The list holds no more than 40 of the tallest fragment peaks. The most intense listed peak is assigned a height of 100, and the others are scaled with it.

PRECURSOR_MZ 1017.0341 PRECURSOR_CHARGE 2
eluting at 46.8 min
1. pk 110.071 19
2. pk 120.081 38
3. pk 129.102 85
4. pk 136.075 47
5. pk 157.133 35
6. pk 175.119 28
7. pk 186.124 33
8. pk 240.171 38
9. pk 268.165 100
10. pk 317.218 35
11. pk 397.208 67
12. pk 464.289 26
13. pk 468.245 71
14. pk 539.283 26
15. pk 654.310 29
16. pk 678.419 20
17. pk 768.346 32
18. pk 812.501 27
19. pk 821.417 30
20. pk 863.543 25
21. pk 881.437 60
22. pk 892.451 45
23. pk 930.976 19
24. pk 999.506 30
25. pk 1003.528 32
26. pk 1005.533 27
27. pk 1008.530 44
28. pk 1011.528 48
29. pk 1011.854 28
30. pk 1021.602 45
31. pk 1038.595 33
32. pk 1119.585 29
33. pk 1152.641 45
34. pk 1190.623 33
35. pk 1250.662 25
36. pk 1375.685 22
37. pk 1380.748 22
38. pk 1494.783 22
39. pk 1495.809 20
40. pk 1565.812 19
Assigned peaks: 268.17 b2; 468.25 b4; 397.21 b3; 881.44 b8; 1021.60 y10; 1152.64 y11; 1008.53 precursor-NH3++; 240.17 a2; 120.08 imm(F); 317.22 y3; 186.12 GK internal; 768.35 b7; 654.31 b6; 464.29 y4; 539.28 b5; 863.54 y8; 1494.78 y14; 678.42 y6
Possible identities:
* [+26.0157]-LQEAADNLMSAGKTLFGKI [90%]
Modified residues: an acetaldehyde adduct on the N-terminus
Calculated monoisotopic mass: 2032.0663 Da
Precursor error: -6.2 ppm
Share of listed intensity explained: 52%
Cleavages seen: 12 of 18
Protein: Fructose-bisphosphate aldolase (Amuc_0721, B2UQ23)
Species: Akkermansia muciniphila
Stretches of unproven order: L1-Q2, S10-A11, G12-K13, T14-L15, G17-I19

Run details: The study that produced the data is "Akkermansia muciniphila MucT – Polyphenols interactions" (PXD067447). Species sampled: Akkermansia muciniphila ATCC BAA-835. Sample details: strain: MucT (ATCC BAA-835); material: cells; medium: basal medium; treatment: vehicle control; time: 21 h. The sample was digested using trypsin. Fragmentation was carried out by HCD, with Orbitrap Exploris 480 as the instrument.